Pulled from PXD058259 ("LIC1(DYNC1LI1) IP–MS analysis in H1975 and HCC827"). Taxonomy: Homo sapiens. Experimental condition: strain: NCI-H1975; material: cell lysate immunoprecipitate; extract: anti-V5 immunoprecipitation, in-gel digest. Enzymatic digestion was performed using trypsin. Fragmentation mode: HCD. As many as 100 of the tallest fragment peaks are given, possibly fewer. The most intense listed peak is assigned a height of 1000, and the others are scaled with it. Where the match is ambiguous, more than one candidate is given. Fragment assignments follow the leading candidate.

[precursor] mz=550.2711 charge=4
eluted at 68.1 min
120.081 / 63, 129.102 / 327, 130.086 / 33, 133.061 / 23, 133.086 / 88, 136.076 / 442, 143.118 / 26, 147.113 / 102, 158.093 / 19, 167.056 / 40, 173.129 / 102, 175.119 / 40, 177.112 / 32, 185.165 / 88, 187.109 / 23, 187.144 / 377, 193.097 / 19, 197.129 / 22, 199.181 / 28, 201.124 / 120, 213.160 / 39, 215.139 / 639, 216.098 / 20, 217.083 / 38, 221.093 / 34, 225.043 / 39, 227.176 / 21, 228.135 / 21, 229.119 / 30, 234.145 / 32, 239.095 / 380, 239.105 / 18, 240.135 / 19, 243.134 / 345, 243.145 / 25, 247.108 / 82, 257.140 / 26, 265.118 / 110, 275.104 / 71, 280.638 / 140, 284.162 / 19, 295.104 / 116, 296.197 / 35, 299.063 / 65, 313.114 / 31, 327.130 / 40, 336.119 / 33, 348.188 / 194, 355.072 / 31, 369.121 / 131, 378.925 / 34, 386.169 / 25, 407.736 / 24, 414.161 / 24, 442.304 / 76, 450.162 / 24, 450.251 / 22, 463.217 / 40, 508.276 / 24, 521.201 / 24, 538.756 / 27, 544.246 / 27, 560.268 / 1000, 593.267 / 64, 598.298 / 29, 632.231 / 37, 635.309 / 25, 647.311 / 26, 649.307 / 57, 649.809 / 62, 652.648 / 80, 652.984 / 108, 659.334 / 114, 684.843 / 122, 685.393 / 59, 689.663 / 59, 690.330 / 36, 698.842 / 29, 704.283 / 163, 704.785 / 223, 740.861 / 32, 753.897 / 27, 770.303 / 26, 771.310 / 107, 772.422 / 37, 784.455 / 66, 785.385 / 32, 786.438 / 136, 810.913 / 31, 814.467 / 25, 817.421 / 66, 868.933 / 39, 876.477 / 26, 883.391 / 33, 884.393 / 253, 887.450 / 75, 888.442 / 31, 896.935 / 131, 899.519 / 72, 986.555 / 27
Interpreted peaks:
mz,ion
147.113,y1
234.145,y2
348.188,y3
560.268,y5
280.638,y5^2
659.334,y6
772.422,y7
887.450,y8
508.276,y9^2
753.897,y13^2
810.913,y14^2
896.935,y16^2
598.298,y16^3
652.648,y17^3
243.134,b2
463.217,b4
129.102,y1-H2O
130.086,y1-NH3
647.311,b11-H2O^2
215.139,a2
185.165,internal LV-CO
193.097,internal YG-CO
197.129,internal VP
201.124,internal DL-CO
213.160,internal LV
221.093,internal YG
229.119,internal DL
327.130,internal PDN
336.119,internal YGD
414.161,internal PDNS
450.162,internal YGDN
136.076,immonium Y
652.984,y17^3 M+1
Best match: LEYGDNAEKYKDLVPDNSK
Chance of being right: 0.99
Modifications: none
Calculated monoisotopic mass: 2197.0539 Da
Intensity explained: 51%
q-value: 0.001
Protein's organism: Homo sapiens